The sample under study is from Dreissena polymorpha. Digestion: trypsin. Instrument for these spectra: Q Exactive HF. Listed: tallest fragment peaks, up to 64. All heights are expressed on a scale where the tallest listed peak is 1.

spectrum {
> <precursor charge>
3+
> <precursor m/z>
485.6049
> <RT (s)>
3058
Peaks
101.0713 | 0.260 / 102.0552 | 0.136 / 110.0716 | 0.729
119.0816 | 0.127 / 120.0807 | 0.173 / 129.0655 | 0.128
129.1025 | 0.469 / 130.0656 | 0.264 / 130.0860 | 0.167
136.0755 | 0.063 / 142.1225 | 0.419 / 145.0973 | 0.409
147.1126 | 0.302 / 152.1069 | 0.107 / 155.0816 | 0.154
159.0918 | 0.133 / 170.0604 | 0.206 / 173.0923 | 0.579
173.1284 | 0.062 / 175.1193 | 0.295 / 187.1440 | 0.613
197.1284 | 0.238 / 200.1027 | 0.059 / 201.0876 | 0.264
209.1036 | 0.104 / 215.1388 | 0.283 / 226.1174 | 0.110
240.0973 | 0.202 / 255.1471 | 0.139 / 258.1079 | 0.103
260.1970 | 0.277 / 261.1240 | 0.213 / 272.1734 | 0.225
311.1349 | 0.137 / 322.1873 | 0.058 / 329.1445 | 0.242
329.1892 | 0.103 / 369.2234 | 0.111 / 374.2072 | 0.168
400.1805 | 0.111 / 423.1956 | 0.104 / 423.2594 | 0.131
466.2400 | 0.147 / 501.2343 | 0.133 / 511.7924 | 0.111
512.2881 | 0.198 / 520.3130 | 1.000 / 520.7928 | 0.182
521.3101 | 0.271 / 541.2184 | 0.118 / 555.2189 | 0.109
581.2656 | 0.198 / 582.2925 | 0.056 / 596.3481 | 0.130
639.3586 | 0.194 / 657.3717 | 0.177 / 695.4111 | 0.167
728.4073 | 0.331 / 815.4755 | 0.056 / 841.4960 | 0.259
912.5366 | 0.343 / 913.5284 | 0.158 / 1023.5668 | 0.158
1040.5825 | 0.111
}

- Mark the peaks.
  147.1126	y1 +K
260.1970	y2 +L
423.2594	y3 +Y
520.3130	y4 +P
657.3717	y5 +H
329.1892	y5++
728.4073	y6 +A
841.4960	y7 +L
912.5366	y8 +A
1040.5825	y9 +Q
520.7928	y9++
215.1388	b2 +IT
129.1025	y1-H2O
130.0860	y1-NH3
1023.5668	y9-NH3
512.2881	y9-NH3++
197.1284	b2-H2O
187.1440	a2
145.0973	internal TA-CO
155.0816	internal TA-H2O
173.0923	internal TA
200.1027	internal QA
201.0876	internal AE
209.1036	internal AH
240.0973	internal EQ-H2O
258.1079	internal EQ
261.1240	internal PY
311.1349	internal AEQ-H2O
322.1873	internal LAH
329.1445	internal AEQ
374.2072	internal PYL
400.1805	internal AEQA
101.0713	Imm-Q
102.0552	Imm-E
110.0716	Imm-H
136.0755	Imm-Y

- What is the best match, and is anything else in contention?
  1. ITAEQALAHPYLK (prob. 99%)

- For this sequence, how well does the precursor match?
  That is an error of 0.0 ppm, since the calculated m/z is 485.6049.

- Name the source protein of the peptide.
  mitogen-activated protein kinase (DPMN_122133, A0A9D4JU70), residues 300 to 312; number of other genes with the same peptide: 1.

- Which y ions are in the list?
  y1, y2, y3, y4, y5, y6, y7, y8 and y9.

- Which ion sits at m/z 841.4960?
  The peak at m/z 841.4960 is the ion y7, which here means the last 7 residues (LAHPYLK), charge 1+.